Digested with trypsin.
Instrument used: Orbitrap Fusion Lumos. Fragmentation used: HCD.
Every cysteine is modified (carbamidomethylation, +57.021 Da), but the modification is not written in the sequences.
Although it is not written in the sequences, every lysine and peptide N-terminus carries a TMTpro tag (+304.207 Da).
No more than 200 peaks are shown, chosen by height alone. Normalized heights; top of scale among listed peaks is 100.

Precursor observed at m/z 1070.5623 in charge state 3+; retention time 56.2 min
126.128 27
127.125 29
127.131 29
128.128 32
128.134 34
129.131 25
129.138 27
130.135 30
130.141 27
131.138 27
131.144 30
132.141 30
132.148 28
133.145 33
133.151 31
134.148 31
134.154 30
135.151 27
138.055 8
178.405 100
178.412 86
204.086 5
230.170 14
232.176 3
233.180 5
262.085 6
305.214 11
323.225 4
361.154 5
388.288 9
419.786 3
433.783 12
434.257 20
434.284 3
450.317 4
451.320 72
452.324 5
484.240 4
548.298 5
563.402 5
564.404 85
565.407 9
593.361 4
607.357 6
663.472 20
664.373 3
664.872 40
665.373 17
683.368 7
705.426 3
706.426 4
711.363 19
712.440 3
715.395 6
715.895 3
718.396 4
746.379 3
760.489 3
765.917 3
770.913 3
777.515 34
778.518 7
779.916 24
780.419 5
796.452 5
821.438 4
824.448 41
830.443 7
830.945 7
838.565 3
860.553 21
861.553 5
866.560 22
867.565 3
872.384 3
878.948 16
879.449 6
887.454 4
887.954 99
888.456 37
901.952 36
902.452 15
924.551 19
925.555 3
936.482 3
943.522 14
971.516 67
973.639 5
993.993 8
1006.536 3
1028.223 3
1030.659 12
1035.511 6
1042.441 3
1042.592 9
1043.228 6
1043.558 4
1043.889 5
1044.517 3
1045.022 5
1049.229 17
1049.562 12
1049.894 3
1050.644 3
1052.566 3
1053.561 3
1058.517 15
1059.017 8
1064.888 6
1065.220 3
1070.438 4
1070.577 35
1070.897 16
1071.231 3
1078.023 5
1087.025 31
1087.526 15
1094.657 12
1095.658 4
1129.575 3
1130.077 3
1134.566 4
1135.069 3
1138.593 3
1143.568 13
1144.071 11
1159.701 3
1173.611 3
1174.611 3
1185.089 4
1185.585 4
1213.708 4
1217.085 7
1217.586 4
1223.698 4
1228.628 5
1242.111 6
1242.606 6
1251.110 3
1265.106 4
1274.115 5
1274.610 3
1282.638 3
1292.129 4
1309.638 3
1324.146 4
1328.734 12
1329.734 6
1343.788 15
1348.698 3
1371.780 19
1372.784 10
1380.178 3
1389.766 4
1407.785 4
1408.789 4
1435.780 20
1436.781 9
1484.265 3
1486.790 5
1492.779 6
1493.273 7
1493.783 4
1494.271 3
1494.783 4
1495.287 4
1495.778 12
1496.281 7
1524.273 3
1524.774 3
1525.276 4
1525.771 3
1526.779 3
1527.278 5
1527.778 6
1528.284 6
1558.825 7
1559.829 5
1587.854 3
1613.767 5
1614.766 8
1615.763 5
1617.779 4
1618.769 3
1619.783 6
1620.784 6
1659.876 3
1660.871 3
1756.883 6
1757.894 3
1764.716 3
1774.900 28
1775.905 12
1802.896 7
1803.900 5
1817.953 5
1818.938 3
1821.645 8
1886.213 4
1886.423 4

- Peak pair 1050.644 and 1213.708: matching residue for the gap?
  Observed 163.064, residue mass 163.063, matched to tyrosine (Y).

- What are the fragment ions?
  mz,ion
451.320,y1 +K
564.404,y2 +L
663.472,y3 +V
777.515,y4 +N
924.551,y5 +M[Oxidation]
1094.657,y7 +GL
1223.698,y8 +E
1435.780,y10 +PS[Formyl]
718.396,y10²⁺
434.257,b1 +E
866.560,b2 +K
433.783,b2²⁺
1050.644,b4 +PS
1213.708,b5 +Y
607.357,b5²⁺
1328.734,b6 +D
664.872,b6²⁺
715.395,b7²⁺ +T
1558.825,b8 +E
779.916,b8²⁺
1659.876,b9 +T
830.443,b9²⁺
1774.900,b10 +D
887.954,b10²⁺
936.482,b11²⁺ +P
993.993,b12²⁺ +S[Formyl]
1058.517,b13²⁺ +E
1087.025,b14²⁺ +G
1143.568,b15²⁺ +L
1217.085,b16²⁺ +M[Oxidation]
1274.115,b17²⁺ +N
1380.178,b19²⁺ +VL
760.489,y4-NH3
860.553,y5-CH4SO
973.639,y6-CH4SO
1030.659,y7-CH4SO
1159.701,y8-CH4SO
1371.780,y10-CH4SO
1587.854,y12-CH4SO
1817.953,y14-CH4SO
770.913,b8-H2O²⁺
821.438,b9-H2O²⁺
1756.883,b10-H2O
878.948,b10-H2O²⁺
1078.023,b14-H2O²⁺
1134.566,b15-H2O²⁺
1265.106,b17-H2O²⁺
838.565,a2
1049.229,prec-CH4SO³⁺
1064.888,prec-NH3³⁺
262.085,internal M[Oxidation]N
361.154,internal M[Oxidation]NV
305.214,intact tag
126.128,reporter ion
127.125,reporter ion
127.131,reporter ion
128.128,reporter ion
128.134,reporter ion
129.131,reporter ion
129.138,reporter ion
130.135,reporter ion
130.141,reporter ion
131.138,reporter ion
131.144,reporter ion
132.141,reporter ion
132.148,reporter ion
133.145,reporter ion
133.151,reporter ion
134.148,reporter ion
134.154,reporter ion
135.151,reporter ion
434.284,b2²⁺ isotope
452.324,y1 isotope
565.407,y2 isotope
665.373,b6²⁺ isotope
715.895,b7²⁺ isotope
778.518,y4 isotope
780.419,b8²⁺ isotope
830.945,b9²⁺ isotope
861.553,y5-CH4SO isotope
867.565,b2 isotope
879.449,b10-H2O²⁺ isotope
888.456,b10²⁺ isotope
925.555,y5 isotope
1049.562,prec-CH4SO³⁺ isotope
1049.894,prec-CH4SO³⁺ 2nd isotope
1059.017,b13²⁺ isotope
1065.220,prec-NH3³⁺ isotope
1087.526,b14²⁺ isotope
1095.658,y7 isotope
1135.069,b15-H2O²⁺ isotope
1144.071,b15²⁺ isotope
1217.586,b16²⁺ isotope
1274.610,b17²⁺ isotope
1329.734,b6 isotope
1372.784,y10-CH4SO isotope
1436.781,y10 isotope
1559.829,b8 isotope
1660.871,b9 isotope
1757.894,b10-H2O isotope
1775.905,b10 isotope

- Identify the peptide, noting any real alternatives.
  EKPSYDTETDPS[Formyl]EGLM[Oxidation]NVLK
Reliability: 0.90

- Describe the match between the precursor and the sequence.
  The mass error is +0.6 ppm, as the calculated m/z is 1070.5616.

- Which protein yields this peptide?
  Calcyclin-binding protein (CACYBP, Q9HB71), residues 177 to 196.